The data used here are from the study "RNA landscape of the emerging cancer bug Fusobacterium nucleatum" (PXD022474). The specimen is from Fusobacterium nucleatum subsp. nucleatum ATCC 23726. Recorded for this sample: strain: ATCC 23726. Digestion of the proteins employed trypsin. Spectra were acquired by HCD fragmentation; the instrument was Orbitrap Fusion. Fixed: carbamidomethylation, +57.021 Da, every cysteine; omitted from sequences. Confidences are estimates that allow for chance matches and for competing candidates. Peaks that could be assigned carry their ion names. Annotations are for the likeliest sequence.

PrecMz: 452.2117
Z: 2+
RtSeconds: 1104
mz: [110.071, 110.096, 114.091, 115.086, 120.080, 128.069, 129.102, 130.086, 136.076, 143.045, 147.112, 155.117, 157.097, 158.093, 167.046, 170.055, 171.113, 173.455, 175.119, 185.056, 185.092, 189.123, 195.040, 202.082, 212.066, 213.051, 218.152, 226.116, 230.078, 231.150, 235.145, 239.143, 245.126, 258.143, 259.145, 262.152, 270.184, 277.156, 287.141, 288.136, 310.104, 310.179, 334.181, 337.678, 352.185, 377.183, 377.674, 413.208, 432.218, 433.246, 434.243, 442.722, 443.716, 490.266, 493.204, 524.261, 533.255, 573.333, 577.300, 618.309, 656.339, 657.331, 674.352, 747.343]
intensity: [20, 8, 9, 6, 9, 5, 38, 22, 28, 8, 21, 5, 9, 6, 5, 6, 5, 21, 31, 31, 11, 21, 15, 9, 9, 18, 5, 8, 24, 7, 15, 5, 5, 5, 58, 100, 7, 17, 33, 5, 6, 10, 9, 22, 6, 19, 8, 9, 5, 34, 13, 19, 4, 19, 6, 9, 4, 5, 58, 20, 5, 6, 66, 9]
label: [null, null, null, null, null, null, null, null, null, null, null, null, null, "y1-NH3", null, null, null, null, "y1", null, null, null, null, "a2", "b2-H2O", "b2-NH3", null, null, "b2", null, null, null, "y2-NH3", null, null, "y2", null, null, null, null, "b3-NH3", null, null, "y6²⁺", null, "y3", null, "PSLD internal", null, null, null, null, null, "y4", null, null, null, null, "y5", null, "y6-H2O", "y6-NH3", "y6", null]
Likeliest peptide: DNPSLDSR
How sure: near certain
Close rivals: nothing close
Chemical formula: C35H58N12O16
Theoretical neutral mass: 902.4094 Da
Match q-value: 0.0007
Source protein: Riboflavin biosynthesis protein RibD (ribD, D5RAX3)
Location: 203-210
Residues whose order the peaks leave open: D1-N2